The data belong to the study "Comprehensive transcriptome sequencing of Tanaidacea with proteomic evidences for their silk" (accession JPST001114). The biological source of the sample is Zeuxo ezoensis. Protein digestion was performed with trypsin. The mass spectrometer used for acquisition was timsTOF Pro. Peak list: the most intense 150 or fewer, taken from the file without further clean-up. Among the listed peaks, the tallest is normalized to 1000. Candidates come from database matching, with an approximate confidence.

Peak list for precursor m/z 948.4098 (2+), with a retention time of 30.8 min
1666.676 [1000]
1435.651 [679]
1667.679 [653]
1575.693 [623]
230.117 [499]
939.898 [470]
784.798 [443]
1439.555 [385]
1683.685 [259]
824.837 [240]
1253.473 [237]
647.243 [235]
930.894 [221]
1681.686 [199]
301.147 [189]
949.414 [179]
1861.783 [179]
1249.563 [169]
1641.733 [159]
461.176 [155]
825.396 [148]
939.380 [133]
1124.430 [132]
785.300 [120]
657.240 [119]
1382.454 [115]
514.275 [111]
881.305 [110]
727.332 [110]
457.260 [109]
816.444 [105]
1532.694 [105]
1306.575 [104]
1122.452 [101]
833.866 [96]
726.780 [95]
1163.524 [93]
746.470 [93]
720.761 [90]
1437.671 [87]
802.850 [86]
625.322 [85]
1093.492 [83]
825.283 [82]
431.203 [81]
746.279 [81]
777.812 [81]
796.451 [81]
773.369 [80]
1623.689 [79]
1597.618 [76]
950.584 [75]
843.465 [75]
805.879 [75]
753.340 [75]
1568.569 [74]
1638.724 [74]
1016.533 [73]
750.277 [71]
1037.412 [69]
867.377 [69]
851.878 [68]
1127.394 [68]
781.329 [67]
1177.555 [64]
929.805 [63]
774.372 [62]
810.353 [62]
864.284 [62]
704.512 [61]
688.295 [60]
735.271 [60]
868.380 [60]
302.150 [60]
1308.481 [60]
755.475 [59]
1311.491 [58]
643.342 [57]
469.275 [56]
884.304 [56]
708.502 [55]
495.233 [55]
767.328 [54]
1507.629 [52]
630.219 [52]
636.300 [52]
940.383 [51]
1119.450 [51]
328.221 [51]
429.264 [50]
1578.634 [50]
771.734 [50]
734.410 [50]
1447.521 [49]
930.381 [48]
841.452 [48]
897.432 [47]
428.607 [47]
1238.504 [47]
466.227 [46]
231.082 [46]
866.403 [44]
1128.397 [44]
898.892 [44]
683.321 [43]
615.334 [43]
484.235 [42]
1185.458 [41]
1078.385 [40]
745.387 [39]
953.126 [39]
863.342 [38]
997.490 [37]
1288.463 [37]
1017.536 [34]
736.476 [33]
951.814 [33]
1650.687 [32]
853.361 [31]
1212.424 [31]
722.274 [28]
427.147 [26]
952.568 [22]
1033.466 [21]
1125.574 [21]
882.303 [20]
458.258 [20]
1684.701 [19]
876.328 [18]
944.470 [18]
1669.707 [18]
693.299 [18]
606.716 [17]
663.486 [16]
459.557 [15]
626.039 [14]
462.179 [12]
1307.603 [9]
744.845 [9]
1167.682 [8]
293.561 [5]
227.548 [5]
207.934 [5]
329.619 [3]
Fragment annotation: b15 (1666.676); b13 (1435.651); b15 isotope (1667.679); y2 (230.117); p-NH3++ (939.898); y14++ (784.798); y13 (1439.555); b15-H2O++ (824.837); y11 (1253.473); y6 (647.243); y15 (1681.686); y3 (301.147); b11 (1249.563); y4 (461.176); p-H2O++ (939.380); y10 (1124.430); y14++ isotope (785.300); b5 (514.275); y8 (881.305); b4 (457.260); b12 (1306.575); b15++ (833.866); b6-H2O (625.322); y14 (1568.569); y9 (1037.412); y8-NH3 (864.284); y3 isotope (302.150); b6 (643.342); y6-NH3 (630.219); b3 (328.221); b14-NH3 (1578.634); a6 (615.334); b9-H2O (997.490); y8 isotope (882.303); y4 isotope (462.179)
Peptide call: TLLEGEESRM(ox)SGEC(cam)APN [confident]
PTMs: oxidation on M10 and carbamidomethylation on C14
Calculated mass: 1894.8037 Da
Error: +0.7 ppm
Share of listed intensity explained: 50%
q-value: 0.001
Protein match: Keratin, type II cytoskeletal 1 (KRT1, P04264)
Position in protein: 484-500